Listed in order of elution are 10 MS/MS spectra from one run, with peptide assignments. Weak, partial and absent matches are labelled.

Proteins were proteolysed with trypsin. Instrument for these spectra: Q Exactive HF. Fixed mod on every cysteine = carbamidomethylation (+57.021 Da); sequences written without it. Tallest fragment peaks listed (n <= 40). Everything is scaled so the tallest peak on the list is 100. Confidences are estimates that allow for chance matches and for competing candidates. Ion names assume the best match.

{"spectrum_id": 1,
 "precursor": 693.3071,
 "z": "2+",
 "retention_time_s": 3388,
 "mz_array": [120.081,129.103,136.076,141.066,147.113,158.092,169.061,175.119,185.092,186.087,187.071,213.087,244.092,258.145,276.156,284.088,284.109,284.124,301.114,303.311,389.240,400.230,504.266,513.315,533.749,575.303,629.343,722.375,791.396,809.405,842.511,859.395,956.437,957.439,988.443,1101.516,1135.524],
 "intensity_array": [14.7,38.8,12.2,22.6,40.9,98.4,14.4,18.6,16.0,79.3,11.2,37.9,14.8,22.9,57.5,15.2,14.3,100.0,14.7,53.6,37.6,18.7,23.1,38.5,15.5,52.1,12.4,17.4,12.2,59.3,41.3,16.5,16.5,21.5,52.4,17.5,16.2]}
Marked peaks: 120.08 -> imm F; 129.10 -> y1-18; 147.11 -> y1; 158.09 -> a2; 169.06 -> b2-17; 186.09 -> b2; 187.07 -> internal AD; 244.09 -> internal DQ; 258.15 -> y2-18; 276.16 -> y2; 284.09 -> b3-17; 301.11 -> b3; 389.24 -> y3; 504.27 -> y4; 533.75 -> y9-18^2+; 575.30 -> y5; 722.38 -> y6; 791.40 -> y7-18; 809.41 -> y7; 956.44 -> y8; 957.44 -> y8 M+1; 1135.52 -> y10-64
First choice: NADQM[+15.9949]SFADIEK picked at isotope +1 [confident]
Calculated monoisotopic mass: 1383.5976 Da; Backbone bonds with an ion: 10 of 11

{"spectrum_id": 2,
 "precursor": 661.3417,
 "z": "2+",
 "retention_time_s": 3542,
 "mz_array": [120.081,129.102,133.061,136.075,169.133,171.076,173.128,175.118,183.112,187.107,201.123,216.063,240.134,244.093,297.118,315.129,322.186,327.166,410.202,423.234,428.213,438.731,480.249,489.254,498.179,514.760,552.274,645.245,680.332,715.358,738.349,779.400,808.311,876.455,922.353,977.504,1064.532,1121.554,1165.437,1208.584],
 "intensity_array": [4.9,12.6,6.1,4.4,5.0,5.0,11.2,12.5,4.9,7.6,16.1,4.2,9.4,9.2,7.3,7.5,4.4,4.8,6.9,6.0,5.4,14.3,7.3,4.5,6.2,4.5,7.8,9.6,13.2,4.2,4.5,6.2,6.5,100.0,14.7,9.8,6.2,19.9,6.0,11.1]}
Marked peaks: 120.08 -> imm F; 173.13 -> a2; 175.12 -> y1; 183.11 -> b2-18; 201.12 -> b2; 240.13 -> b3-18; 322.19 -> y2; 327.17 -> b4-18; 423.23 -> y3; 428.21 -> b5-18; 438.73 -> y7^2+; 480.25 -> y8-18^2+; 489.25 -> y8^2+; 552.27 -> y4; 680.33 -> y5; 779.40 -> y6; 876.46 -> y7; 977.50 -> y8; 1064.53 -> y9; 1121.55 -> y10; 1208.58 -> y11
First choice: LSGSTPVQETFR [confident]
Calculated monoisotopic mass: 1320.6674 Da; Backbone bonds with an ion: 11 of 11

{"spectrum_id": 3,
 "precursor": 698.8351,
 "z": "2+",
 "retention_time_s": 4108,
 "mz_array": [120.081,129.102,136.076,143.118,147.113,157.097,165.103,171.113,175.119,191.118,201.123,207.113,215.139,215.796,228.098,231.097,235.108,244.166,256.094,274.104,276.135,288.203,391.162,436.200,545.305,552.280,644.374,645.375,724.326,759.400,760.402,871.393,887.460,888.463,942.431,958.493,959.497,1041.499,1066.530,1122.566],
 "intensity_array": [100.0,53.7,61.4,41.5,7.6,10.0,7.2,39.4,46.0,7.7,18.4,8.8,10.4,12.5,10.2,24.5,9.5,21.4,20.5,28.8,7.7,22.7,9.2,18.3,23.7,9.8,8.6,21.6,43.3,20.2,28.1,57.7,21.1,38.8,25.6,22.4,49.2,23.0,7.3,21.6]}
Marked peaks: 136.08 -> imm Y; 175.12 -> y1; 256.09 -> b3-18; 274.10 -> b3; 288.20 -> y2; 545.31 -> y5; 552.28 -> y10-18^2+; 644.37 -> y6; 645.38 -> y6 M+1; 759.40 -> y7; 760.40 -> y7 M+1; 887.46 -> y8; 888.46 -> y8 M+1; 958.49 -> y9; 959.50 -> y9 M+1
First choice: DGTYAQDVAGEIR picked at isotope +2 [confident]
Calculated monoisotopic mass: 1393.6474 Da; Backbone bonds with an ion: 8 of 12

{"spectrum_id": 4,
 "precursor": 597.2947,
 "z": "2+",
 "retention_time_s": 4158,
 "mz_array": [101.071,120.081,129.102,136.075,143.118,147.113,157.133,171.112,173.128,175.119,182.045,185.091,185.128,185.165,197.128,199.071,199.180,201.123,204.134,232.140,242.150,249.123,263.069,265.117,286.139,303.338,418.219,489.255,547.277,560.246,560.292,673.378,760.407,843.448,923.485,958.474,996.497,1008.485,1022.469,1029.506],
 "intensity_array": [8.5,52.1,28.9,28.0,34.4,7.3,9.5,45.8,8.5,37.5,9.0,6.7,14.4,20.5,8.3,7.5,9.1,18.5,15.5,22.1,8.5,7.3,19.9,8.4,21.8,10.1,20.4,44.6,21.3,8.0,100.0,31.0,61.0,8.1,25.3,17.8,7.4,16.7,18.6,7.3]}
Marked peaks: 143.12 -> a2; 157.13 -> internal LA-28; 171.11 -> b2; 173.13 -> internal SL-28; 175.12 -> y1; 185.13 -> internal LA; 201.12 -> internal SL; 232.14 -> y2; 263.07 -> internal DM[+15.9949]; 286.14 -> b3; 418.22 -> y3; 489.26 -> y4; 560.29 -> y5; 673.38 -> y6; 760.41 -> y7; 843.45 -> y8-64; 958.47 -> y9-64; 1022.47 -> y9; 1029.51 -> y10-64
First choice: VADM[+15.9949]SLAAWGR picked at isotope +1 [confident]
Calculated monoisotopic mass: 1191.5706 Da; Backbone bonds with an ion: 9 of 10

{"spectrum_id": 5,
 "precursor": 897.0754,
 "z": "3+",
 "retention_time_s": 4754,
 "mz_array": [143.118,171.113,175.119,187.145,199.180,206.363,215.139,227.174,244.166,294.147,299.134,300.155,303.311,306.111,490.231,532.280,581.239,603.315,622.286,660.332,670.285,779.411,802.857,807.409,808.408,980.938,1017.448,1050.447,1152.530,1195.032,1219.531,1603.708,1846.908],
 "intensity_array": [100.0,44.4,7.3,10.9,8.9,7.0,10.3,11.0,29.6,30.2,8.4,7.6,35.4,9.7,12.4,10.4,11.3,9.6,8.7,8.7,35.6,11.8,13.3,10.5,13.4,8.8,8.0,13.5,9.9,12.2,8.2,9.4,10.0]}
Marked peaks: 143.12 -> a2; 171.11 -> b2; 294.15 -> y2; 300.16 -> b3; 490.23 -> y4-18; 622.29 -> y6; 1050.45 -> y10; 1195.03 -> y23^2+; 1603.71 -> y15
First choice: GIESGGEVENLPAHTFPTDDGGVDM[+15.9949]K picked at isotope +1 [tentative]

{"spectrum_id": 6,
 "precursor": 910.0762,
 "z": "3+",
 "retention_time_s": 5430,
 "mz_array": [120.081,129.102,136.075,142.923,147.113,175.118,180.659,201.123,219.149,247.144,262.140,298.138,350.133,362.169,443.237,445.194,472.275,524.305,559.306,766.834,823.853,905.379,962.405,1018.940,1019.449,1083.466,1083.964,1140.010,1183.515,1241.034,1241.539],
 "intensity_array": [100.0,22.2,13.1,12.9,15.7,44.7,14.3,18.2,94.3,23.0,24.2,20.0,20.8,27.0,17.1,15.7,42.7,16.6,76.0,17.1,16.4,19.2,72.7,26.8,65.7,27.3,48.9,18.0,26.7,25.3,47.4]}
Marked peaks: 120.08 -> imm F; 129.10 -> y1-18; 136.08 -> imm Y; 147.11 -> y1; 201.12 -> internal SL; 219.15 -> a2; 247.14 -> b2; 262.14 -> y2; 350.13 -> internal FDS; 362.17 -> b3; 445.19 -> internal DSLE; 472.28 -> y4; 559.31 -> y5; 823.85 -> y14^2+; 905.38 -> y15^2+; 962.41 -> y16^2+; 1018.94 -> y17^2+; 1019.45 -> y17^2+ M+1; 1083.47 -> y18^2+; 1083.96 -> y18^2+ M+1; 1140.01 -> y19^2+; 1183.52 -> y20^2+; 1241.03 -> y21^2+; 1241.54 -> y21^2+ M+1
First choice: VFDSLEINYDACPRDEEDSPIDK picked at isotope +1 [confident]
Calculated monoisotopic mass: 2726.2018 Da; Backbone bonds with an ion: 12 of 22

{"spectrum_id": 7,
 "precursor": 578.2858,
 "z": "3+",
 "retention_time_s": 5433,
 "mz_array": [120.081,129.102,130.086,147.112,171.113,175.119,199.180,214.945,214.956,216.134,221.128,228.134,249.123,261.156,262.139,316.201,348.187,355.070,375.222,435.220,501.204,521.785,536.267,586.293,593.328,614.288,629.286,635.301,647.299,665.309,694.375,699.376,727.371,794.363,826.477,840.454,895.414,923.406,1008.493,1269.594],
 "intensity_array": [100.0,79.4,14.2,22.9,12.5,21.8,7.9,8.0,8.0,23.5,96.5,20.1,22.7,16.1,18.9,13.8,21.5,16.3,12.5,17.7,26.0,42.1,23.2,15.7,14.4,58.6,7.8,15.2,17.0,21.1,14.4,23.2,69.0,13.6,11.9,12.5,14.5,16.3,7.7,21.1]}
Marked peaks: 120.08 -> imm F; 129.10 -> y1-18; 130.09 -> y1-17; 147.11 -> y1; 221.13 -> a2; 249.12 -> b2; 262.14 -> y2; 375.22 -> y3; 593.33 -> y5; 635.30 -> y11^2+; 694.38 -> y6; 1269.59 -> y11
First choice: TFSKPDSEFTFAIDK [confident]
Calculated monoisotopic mass: 1731.8356 Da; Backbone bonds with an ion: 7 of 14

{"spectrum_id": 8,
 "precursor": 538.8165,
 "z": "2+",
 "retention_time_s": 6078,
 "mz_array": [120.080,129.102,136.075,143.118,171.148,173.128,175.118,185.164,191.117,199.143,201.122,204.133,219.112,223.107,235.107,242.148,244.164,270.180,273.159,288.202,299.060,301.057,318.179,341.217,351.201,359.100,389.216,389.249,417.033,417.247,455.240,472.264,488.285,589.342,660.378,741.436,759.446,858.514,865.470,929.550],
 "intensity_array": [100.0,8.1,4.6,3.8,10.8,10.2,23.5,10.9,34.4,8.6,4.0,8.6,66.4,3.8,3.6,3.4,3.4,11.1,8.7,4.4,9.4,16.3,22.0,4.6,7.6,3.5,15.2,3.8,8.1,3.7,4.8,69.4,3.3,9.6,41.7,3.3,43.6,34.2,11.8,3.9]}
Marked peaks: 120.08 -> imm F; 171.15 -> internal VV-28; 175.12 -> y1; 191.12 -> a2; 199.14 -> internal VV; 219.11 -> b2; 270.18 -> internal AVV; 288.20 -> y2; 318.18 -> b3; 341.22 -> internal AVVA; 389.25 -> a4; 417.25 -> b4; 472.26 -> y3-18; 488.29 -> b5; 589.34 -> y4; 660.38 -> y5; 759.45 -> y6; 858.51 -> y7; 929.55 -> y8
First choice: FAVVAVW[+15.9949]LR [leaning]

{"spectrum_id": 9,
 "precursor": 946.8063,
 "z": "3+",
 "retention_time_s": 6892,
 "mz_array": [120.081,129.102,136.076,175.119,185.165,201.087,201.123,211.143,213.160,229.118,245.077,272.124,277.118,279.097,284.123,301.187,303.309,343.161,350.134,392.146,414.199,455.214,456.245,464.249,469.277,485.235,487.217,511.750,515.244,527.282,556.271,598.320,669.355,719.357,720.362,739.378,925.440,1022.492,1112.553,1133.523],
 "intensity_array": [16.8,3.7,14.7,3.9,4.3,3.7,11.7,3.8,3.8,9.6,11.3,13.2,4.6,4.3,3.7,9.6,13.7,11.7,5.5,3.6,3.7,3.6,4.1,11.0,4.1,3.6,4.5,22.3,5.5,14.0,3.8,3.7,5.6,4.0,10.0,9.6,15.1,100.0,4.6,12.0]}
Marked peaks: 120.08 -> imm F; 129.10 -> y1-18; 136.08 -> imm Y; 201.09 -> b2; 201.12 -> internal LD-28; 229.12 -> internal LD; 272.12 -> b3; 279.10 -> internal YD; 284.12 -> internal PGE; 301.19 -> y3; 343.16 -> b4; 350.13 -> internal AYD; 456.25 -> b5; 464.25 -> y4; 511.75 -> y10^2+; 527.28 -> b6; 598.32 -> b7; 669.36 -> b8; 739.38 -> y7; 925.44 -> y9; 1022.49 -> y10; 1112.55 -> b13; 1133.52 -> y11-17
First choice: AEAALAAALDSAGLAYDLQPGEGAFYGPK picked at isotope +1 [fairly confident]
Calculated monoisotopic mass: 2836.3919 Da; Backbone bonds with an ion: 13 of 28

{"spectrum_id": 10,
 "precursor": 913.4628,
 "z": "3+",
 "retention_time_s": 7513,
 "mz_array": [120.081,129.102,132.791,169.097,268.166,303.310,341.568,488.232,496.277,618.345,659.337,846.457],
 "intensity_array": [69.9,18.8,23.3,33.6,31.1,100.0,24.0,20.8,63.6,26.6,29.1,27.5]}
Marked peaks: 120.08 -> imm F; 129.10 -> y1-18; 169.10 -> internal PA; 268.17 -> internal PAV; 488.23 -> y4-17; 496.28 -> b5; 618.35 -> y5; 659.34 -> b6; 846.46 -> y7
First choice: LDPAVYPIQDDQEFFLEVLQETK picked at isotope +1 [tentative]